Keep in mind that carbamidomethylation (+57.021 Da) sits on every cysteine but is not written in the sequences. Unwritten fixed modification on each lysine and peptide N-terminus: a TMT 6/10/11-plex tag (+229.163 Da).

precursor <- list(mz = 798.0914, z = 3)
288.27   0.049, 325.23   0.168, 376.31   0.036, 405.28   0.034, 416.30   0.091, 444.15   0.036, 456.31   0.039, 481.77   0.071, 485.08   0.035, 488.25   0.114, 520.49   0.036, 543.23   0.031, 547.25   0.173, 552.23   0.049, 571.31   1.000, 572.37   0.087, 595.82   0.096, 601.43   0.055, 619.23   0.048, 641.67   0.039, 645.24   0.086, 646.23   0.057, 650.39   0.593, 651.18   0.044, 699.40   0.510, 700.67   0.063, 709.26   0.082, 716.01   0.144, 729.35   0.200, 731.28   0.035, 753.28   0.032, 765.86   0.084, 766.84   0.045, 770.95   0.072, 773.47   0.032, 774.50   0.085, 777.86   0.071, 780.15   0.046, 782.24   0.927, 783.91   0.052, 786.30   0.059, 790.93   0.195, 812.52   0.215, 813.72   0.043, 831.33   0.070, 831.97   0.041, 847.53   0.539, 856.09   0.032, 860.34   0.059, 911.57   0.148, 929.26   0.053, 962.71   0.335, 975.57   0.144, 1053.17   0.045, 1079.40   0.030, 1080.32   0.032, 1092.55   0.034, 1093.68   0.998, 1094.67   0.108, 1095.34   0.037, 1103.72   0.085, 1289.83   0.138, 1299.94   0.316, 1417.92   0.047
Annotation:
  288.27 y2
  416.30 a2 or b6++
  456.31 y4-H2O
  488.25 y8++
  571.31 y5
  572.37 y5 iso1
  595.82 b9++
  645.24 b10++
  650.39 y11++
  699.40 y6
  709.26 b11++
  716.01 y12++
  774.50 b5
  790.93 b12++
  812.52 y7
  847.53 b13++
  911.57 b14++
  962.71 b7
  975.57 y8
  1053.17 b17++
  1093.68 b8
  1094.67 b8 iso1
  1103.72 y9
  1289.83 b10
  1299.94 y11
  1417.92 b11
Peptide: ITTTQGMMPVQYIQPGQ(deam)IR - 95%
Mods: deamidation on Q17; Elemental formula: C102[13C]4H175N26[15N]O31S2; Monoisotopic mass: 2391.2493 Da; Bonds covered: 10 of 18; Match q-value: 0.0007; Protein match: Saposin B-type domain-containing protein (PAPYR_2130, A0ABQ8UW07); Residues: 225-243; Order not fixed by the main ion series: I1-Q5, G6-M7, P15-Q17, I18-R19

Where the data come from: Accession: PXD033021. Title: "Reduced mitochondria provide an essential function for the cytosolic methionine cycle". Source organism: Paratrimastix pyriformis. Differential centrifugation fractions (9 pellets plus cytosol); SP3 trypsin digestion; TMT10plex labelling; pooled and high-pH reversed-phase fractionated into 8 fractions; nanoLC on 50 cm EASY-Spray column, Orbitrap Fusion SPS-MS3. Recorded for this sample: material: cells; tmt channels: differential centrifugation subcellular fractions (LOPIT). Cleavage enzyme: trypsin. Acquisition: CID on Orbitrap Fusion. MS2 resolution: low (0.5 m/z tolerance).